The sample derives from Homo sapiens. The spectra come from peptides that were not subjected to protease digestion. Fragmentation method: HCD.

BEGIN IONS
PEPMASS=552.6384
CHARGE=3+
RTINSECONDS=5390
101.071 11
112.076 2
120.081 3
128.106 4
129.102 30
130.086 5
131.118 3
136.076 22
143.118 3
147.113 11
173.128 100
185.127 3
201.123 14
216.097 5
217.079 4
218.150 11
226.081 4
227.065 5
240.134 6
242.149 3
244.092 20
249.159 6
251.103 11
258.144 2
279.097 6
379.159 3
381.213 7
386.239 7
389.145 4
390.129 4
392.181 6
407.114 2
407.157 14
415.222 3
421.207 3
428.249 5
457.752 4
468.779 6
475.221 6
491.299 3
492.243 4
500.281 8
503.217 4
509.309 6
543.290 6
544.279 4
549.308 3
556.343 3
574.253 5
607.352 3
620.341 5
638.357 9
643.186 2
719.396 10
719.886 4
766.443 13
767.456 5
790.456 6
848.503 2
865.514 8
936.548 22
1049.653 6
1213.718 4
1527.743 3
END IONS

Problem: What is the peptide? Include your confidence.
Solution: SLQDYIAVKEKYAK
Estimated confidence: very high

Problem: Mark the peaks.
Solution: 101.071 imm Q, 129.102 y(1)-H2O, 130.086 y(1)-NH3, 136.076 imm Y, 147.113 y(1), 173.128 a(2), 185.127 int. IA, 201.123 b(2), 216.097 int. QD-CO, 218.150 y(2), 240.134 int. KE-H2O, 242.149 int. LQ, 244.092 int. QD, 251.103 int. DY-CO, 258.144 int. KE, 279.097 int. DY, 381.213 y(3), 386.239 int. KEK, 392.181 int. DYI, 407.157 int. QDY, 421.207 int. EKY, 428.249 int. AVKE, 468.779 y(8) 2+, 491.299 y(4)-H2O, 492.243 int. EKYA, 509.309 y(4), 620.341 y(5)-H2O, 638.357 y(5), 719.396 y(12)-H2O 2+, 719.886 b(12) 2+, 766.443 y(6), 865.514 y(7), 936.548 y(8)

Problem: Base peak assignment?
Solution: The peak at m/z 173.128 is a(2): the first 2 residues (SL), charge 1+, minus CO.

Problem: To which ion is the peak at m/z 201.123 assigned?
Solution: That peak, m/z 201.123, is b(2): the first 2 residues (SL), charge 1+.

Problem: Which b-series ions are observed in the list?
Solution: b2 and b12.